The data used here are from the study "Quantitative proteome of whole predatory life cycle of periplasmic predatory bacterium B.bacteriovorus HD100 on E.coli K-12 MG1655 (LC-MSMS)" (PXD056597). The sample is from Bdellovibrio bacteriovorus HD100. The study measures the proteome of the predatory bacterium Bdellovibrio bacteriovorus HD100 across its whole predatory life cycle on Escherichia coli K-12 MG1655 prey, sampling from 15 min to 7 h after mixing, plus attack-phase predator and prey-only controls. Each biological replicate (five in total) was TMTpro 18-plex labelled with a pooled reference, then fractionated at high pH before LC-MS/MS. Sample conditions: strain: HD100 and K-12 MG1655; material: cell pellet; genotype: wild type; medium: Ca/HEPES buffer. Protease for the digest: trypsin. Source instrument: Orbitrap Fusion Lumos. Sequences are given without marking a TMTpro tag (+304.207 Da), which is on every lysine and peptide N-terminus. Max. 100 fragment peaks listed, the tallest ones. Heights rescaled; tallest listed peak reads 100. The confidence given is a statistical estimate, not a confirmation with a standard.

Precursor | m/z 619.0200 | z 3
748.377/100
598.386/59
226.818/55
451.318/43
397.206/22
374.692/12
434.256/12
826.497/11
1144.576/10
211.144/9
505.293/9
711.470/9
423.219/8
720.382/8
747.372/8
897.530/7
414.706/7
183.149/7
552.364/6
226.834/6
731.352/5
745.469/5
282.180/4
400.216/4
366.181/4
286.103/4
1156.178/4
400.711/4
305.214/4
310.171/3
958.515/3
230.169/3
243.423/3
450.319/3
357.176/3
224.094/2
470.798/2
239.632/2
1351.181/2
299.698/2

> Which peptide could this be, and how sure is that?
1. EANEPLADLFK	very high

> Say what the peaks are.
PL-CO internal (183.149) | PL internal (211.144) | PLA internal (282.180) | y2 2+ (299.698) | whole tag (305.214) | PLAD internal (397.206) | b1 (434.256) | y1 (451.318) | b2 (505.293) | y2 (598.386) | y3 (711.470) | a4 (720.382) | b4-NH3 (731.352) | b4 (748.377) | y4 (826.497) | y5 (897.530) | b6 (958.515) | b8 (1144.576)

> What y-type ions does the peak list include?
y1, y2, y3, y4 and y5.

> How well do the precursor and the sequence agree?
-0.1 ppm, based on a calculated m/z of 619.0201.

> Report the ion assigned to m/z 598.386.
m/z 598.386 is assigned as y2, that is, the last 2 residues (FK), charge 1+.